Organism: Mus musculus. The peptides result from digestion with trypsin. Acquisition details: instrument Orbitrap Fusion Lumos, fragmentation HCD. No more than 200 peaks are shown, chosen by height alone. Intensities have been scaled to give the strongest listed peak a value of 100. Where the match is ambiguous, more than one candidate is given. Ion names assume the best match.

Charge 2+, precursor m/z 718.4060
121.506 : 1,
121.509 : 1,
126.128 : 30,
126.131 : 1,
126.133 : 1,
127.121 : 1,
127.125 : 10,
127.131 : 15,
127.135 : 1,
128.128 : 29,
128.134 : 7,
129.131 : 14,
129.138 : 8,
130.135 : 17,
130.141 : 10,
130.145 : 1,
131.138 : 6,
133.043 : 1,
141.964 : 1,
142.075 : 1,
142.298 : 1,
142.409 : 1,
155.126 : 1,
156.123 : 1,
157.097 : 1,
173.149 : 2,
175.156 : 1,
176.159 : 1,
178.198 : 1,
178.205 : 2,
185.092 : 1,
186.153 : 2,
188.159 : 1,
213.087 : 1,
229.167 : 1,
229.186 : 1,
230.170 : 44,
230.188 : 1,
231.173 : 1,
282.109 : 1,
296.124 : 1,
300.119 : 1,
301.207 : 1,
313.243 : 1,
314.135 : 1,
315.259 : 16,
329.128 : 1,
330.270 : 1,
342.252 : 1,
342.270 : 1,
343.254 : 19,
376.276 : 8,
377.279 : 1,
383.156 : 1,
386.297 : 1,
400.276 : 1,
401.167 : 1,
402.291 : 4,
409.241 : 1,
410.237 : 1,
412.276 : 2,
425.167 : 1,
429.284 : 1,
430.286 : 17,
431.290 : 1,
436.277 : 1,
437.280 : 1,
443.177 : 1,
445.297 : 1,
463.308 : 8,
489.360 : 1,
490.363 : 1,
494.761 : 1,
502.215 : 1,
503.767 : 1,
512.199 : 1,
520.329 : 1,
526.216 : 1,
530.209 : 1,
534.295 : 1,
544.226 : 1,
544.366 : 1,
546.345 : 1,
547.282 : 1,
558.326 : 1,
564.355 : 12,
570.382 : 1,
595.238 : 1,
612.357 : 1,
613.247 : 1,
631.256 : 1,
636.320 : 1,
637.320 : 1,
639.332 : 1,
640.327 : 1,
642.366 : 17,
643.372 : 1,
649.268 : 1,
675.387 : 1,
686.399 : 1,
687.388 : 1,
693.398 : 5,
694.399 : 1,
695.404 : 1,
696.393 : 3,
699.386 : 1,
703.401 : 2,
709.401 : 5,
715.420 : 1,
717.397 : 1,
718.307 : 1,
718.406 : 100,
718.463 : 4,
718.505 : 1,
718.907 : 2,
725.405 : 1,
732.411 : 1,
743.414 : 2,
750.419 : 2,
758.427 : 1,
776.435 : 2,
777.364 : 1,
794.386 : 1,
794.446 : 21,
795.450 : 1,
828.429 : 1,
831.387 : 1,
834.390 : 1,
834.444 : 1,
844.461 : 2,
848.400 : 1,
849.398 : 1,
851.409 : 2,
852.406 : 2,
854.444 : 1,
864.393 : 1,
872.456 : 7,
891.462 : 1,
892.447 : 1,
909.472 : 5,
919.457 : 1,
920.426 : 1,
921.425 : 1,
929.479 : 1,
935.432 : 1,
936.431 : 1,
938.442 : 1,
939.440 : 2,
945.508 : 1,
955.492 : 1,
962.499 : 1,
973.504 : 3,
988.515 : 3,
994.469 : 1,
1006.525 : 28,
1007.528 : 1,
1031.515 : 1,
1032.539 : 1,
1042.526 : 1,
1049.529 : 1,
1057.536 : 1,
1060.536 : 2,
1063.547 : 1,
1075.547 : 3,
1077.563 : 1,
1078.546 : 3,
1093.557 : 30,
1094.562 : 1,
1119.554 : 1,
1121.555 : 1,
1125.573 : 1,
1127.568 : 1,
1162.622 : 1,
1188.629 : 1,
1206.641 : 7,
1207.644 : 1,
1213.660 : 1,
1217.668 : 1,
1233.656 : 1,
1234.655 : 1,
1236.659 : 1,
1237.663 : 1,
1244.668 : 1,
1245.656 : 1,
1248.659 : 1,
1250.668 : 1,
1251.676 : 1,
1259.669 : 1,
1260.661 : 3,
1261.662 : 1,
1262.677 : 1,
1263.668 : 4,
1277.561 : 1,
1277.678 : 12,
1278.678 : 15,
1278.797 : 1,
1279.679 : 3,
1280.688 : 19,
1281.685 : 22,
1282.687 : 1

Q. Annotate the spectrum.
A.
reporter 126.13
reporter 126.13
reporter 126.13
reporter 127.12
reporter 127.13
reporter 127.13
reporter 127.14
reporter 128.13
reporter 128.13
reporter 129.13
reporter 129.14
reporter 130.14
reporter 130.14
reporter 130.15
reporter 131.14
internal SP-CO 157.10
internal SP 185.09
internal PD 213.09
cleaved tag 230.17
cleaved tag iso1 231.17
internal SPD-H2O 282.11
internal PDT-H2O 296.12
internal SPD 300.12
internal PDT 314.14
a1 315.26
b1 343.25
y1 376.28
y1 iso1 377.28
internal SPDT 401.17
a2 402.29
b2-H2O 412.28
b2 430.29
b2 iso1 431.29
internal PDTE 443.18
y2-H2O 445.30
y2 463.31
y7-H2O^2 494.76
y7^2 503.77
internal PDTET 544.23
y3-H2O 546.35
y8^2 547.28
y3 564.36
internal PDTETS 631.26
b4 642.37
b4 iso1 643.37
y4-H2O 675.39
y4 693.40
y4 iso1 694.40
y4 iso2 695.40
precursor-H2O^2 709.40
a5 715.42
precursor^2 718.41
precursor^2 iso1 718.91
b5-H2O 725.41
b5 743.41
y5-H2O 776.44
y5 794.45
y5 iso1 795.45
a6 844.46
b6-H2O 854.44
b6 872.46
y6-H2O 891.46
y6-NH3 892.45
y6 909.47
a7 945.51
b7-H2O 955.49
b7 973.50
y7-H2O 988.52
y7 1006.53
y7 iso1 1007.53
a8 1032.54
b8-H2O 1042.53
b8 1060.54
y8-H2O 1075.55
y8 1093.56
y8 iso1 1094.56

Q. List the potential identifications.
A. [TMT6plex]-ISPDTETSK[TMT6plex] (confidence 0.99)

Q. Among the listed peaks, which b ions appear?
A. b1, b2, b4, b5, b6, b7 and b8.

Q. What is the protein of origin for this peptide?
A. Trans-Golgi network integral membrane protein 1 (Tgoln1, Q62313), residues 181 to 189.

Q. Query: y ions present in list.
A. y1, y2, y3, y4, y5, y6, y7 and y8.